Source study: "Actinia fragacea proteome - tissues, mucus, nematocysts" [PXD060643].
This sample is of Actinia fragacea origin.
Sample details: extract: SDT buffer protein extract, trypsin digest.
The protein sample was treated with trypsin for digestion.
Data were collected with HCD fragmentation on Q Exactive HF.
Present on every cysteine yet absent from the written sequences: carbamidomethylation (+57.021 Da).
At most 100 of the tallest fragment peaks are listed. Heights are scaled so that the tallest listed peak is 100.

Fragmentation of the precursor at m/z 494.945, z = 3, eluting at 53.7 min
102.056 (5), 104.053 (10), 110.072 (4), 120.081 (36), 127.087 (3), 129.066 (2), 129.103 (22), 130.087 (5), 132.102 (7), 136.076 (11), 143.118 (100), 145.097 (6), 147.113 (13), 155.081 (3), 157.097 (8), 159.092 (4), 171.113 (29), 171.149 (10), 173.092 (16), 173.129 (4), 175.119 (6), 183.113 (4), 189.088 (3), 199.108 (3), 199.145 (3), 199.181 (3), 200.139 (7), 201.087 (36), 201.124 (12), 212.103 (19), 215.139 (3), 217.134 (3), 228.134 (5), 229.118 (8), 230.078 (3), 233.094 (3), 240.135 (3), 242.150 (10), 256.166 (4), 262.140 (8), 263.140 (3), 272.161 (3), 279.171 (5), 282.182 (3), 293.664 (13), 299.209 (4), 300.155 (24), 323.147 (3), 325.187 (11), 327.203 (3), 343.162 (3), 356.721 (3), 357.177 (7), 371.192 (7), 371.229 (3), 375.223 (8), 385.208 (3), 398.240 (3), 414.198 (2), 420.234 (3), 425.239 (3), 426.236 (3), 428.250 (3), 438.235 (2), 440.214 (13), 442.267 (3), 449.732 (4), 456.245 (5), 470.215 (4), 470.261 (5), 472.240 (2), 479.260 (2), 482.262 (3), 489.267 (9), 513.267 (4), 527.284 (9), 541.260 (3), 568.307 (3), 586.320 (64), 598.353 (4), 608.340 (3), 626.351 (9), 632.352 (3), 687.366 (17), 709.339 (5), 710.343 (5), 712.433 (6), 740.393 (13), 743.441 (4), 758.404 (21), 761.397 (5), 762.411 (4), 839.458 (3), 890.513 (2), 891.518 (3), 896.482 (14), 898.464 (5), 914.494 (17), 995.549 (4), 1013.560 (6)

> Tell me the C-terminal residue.
K, lysine.

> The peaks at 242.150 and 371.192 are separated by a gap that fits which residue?
A residue mass of 129.043, that of glutamate (E), matches the observed gap of 129.042.

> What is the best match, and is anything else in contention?
GIAEVVGVATPNIDK [0.99]

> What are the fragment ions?
147.113 = y1+, 262.140 = y2+, 375.223 = y3+, 489.267 = y4+, 586.320 = y5+, 293.664 = y5++, 687.366 = y6+, 758.404 = y7+, 914.494 = y9+, 1013.560 = y10+, 171.113 = b2+, 242.150 = b3+, 371.192 = b4+, 470.261 = b5+, 626.351 = b7+, 129.103 = y1-H2O+, 130.087 = y1-NH3+, 472.240 = y4-NH3+, 568.307 = y5-H2O+, 740.393 = y7-H2O+, 839.458 = y8-H2O+, 420.234 = y8-H2O++, 896.482 = y9-H2O+, 995.549 = y10-H2O+, 608.340 = b7-H2O+, 143.118 = a2+, 442.267 = a5+, 598.353 = a7+, 145.097 = int(AT-CO), 155.081 = int(AT-H2O), 157.097 = int(VG), 171.149 = int(VV-CO), 173.092 = int(AT), 199.108 = int(TP), 199.145 = int(VV), 200.139 = int(NI-CO), 201.087 = int(AE), 201.124 = int(EV-CO), 212.103 = int(PN), 228.134 = int(NI), 229.118 = int(EV), 256.166 = int(VVG), 272.161 = int(VAT), 300.155 = int(AEV), 325.187 = int(PNI), 327.203 = int(VGVA), 343.162 = int(NID), 385.208 = int(EVVG), 426.236 = int(TPNI), 440.214 = int(PNID), 102.056 = Imm-E

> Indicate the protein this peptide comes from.
Tauropine dehydrogenase-like (LOC116298753, A0A6P8I762, Actinia tenebrosa), residues 347 to 361 (shared; other genes: 2).

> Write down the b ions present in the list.
b2, b3, b4, b5 and b7.

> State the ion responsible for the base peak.
The identity of the m/z 143.118 peak is a2+: the first 2 residues (GI), charge 1+, minus CO.

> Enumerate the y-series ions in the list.
y1, y2, y3, y4, y5, y6, y7, y9 and y10.